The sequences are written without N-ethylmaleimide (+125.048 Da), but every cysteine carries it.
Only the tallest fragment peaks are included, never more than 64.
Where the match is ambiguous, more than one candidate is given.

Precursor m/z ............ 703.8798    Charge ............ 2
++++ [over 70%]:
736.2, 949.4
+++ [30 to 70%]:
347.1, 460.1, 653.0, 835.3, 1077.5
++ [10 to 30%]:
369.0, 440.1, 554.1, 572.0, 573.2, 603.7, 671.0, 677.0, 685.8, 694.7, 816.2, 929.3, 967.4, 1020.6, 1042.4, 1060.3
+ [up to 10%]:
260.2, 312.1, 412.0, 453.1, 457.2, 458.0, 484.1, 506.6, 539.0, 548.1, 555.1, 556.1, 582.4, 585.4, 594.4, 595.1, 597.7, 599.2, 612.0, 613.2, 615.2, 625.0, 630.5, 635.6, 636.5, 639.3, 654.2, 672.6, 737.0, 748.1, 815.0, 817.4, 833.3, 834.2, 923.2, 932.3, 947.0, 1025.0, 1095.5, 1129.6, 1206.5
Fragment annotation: 260.2 -> y_2, 347.1 -> y_3, 460.1 -> y_4, 573.2 -> y_5, 736.2 -> y_6, 835.3 -> y_7, 949.4 -> y_8, 1020.6 -> y_9, 1077.5 -> y_10, 1206.5 -> y_11, 603.7 -> y_11(2+), 639.3 -> y_12(2+), 458.0 -> b_5, 572.0 -> b_6, 671.0 -> b_7, 834.2 -> b_8, 1060.3 -> b_10, 932.3 -> y_8-17, 312.1 -> b_3-18, 369.0 -> b_4-18, 440.1 -> b_5-18, 554.1 -> b_6-18, 653.0 -> b_7-18, 816.2 -> b_8-18, 929.3 -> b_9-18, 1042.4 -> b_10-18, 694.7 -> precursor-18(2+), 654.2 -> b_7-18+i
Shortlist: {"EAEGANVYLLSLK": 0.99}
Modified residues: none; Chemical formula: C63H103N15O21; Calculated mass: 1405.7453 Da; Precursor error: -0.2 ppm; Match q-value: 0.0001; Neutral mass: 1405.745 Da; Residues whose order the peaks leave open: L12-K13

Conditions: Proteins were digested with trypsin. The fragmentation method was CID, and the measurements were made on Orbitrap Fusion Lumos. MS2 resolution: low (0.5 m/z tolerance).